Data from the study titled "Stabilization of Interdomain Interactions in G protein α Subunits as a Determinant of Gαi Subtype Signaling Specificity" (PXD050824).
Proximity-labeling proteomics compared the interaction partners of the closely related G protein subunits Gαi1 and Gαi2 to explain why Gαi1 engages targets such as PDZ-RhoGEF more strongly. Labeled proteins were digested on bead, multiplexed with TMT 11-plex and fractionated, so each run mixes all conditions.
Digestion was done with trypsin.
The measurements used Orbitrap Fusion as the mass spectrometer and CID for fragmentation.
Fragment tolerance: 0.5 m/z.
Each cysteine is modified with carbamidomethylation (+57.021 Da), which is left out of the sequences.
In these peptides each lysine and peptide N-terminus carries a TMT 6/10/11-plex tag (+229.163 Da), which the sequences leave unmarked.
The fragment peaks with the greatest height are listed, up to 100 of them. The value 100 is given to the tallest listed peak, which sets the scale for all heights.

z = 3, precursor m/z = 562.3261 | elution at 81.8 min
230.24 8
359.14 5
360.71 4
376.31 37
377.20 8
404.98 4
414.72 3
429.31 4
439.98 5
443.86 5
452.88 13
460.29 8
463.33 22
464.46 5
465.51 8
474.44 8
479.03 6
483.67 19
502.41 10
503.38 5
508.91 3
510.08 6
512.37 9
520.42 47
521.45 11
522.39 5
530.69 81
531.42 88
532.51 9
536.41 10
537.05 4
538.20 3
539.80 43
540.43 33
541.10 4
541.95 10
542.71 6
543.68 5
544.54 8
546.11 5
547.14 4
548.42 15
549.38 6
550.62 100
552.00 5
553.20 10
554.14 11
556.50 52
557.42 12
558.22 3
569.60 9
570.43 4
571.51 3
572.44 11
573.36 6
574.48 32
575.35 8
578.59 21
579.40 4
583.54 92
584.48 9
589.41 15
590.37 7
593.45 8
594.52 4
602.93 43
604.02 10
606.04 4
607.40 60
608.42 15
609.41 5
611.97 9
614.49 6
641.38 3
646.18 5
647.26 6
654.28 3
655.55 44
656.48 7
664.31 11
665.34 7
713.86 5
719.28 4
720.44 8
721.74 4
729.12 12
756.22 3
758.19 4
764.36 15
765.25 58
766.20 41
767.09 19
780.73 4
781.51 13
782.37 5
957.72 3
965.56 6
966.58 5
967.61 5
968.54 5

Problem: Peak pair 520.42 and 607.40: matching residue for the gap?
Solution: A difference of 86.98 is observed; it matches serine (S), residue mass 87.03.

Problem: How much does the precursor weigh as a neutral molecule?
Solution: That works out to 1683.956 Da: (m/z − 1.00728) × 3.

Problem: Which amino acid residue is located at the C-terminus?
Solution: Residue: lysine (K).

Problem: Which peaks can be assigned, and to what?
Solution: y1 (376.31) | y2 (463.33) | y3 (520.42) | y4 (607.40) | y5 (720.44) | y7++ (452.88) | y10++ (578.59) | b2 (429.31) | b6 (781.51) | b8 (965.56) | b9++ (539.80) | b10++ (583.54) | b11++ (611.97) | b12++ (655.55) | y4-H2O (589.41) | b3-H2O (512.37) | b8-H2O++ (474.44) | b10-H2O++ (574.48) | b11-H2O++ (602.93) | a3 or y3-H2O (502.41) | prec-H2O+++ (556.50) | y1 M+1 (377.20) | y2 M+1 (464.46) | y3 M+1 (521.45) | y4 M+1 (608.42) | b6 M+1 (782.37)

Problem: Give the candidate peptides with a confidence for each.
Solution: AQTPPGPSLSGSK (prob. 99%)